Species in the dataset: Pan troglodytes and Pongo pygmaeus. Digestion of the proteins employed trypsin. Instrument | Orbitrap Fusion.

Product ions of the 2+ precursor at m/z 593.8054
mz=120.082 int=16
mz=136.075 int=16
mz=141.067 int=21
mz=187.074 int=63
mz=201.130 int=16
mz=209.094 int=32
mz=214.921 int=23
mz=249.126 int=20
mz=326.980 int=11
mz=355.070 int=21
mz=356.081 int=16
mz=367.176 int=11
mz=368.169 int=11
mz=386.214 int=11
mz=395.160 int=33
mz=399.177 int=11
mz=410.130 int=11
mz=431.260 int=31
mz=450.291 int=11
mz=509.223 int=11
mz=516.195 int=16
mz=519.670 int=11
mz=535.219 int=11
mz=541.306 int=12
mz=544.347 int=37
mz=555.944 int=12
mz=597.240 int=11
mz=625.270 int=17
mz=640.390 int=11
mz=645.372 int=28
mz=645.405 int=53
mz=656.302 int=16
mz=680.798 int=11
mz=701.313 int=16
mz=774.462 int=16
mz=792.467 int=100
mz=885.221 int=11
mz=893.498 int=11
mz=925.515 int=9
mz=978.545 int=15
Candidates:
- [-17.0265]-QPGEFTLGNIK | 99%
Modifications: cyclisation to pyroglutamate on the N-terminus | Chemical formula: C54H83N13O17 | Calculated mass: 1185.6030 Da | Error: -5.7 ppm | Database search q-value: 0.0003 | Protein: Lipocalin 2 (LCN2, A0A2I3S0N6) | Residues: 150-160 | Organism: Pan troglodytes
Fragment matches: [(431.26, "y4"), (544.35, "y5 +L"), (645.41, "y6 +T"), (792.47, "y7 +F"), (978.55, "y9 +GE"), (209.09, "b2 +[-17.0265]-QP"), (395.16, "b4 +GE"), (774.46, "y7-H2O"), (625.27, "b6-H2O"), (187.07, "internal GE"), (249.13, "internal FT"), (120.08, "imm. F")]